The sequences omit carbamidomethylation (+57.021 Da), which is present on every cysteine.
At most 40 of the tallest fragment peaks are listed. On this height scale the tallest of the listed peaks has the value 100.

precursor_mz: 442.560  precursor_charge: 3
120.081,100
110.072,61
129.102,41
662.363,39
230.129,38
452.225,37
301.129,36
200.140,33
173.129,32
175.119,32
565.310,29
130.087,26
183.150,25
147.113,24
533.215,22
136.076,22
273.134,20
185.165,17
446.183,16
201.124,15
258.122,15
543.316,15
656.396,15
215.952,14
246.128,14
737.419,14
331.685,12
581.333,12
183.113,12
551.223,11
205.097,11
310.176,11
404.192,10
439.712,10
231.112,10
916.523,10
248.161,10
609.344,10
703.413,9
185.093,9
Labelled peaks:
mz,ion
175.12,y1+ +R
452.23,y3+ +NY
565.31,y4+ +I
662.36,y5+ +P
331.69,y5++
301.13,b2+ +HY
551.22,b4+ +YS
446.18,b3-H2O+
533.22,b4-H2O+
273.13,a2+
110.07,imm. H
136.08,imm. Y
Interpretation: HYYSLPINYR (0.99)
Molecular formula: C63H88N16O16; Backbone bonds with an ion: 6 of 9; Source protein: 26S proteasome non-ATPase regulatory subunit 14 (EmuJ_001166800, A0A068XTY8); Position in protein: 202-211; Taxon: Echinococcus multilocularis; Neutral mass: 1324.658 Da

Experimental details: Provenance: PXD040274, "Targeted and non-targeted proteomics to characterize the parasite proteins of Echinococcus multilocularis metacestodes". The material is from Echinococcus multilocularis. Recorded for this sample: material: metacestode vesicle tissue; method: nanoLC C18, Q Exactive, data-dependent label-free. The protease here was trypsin. Fragmentation by HCD.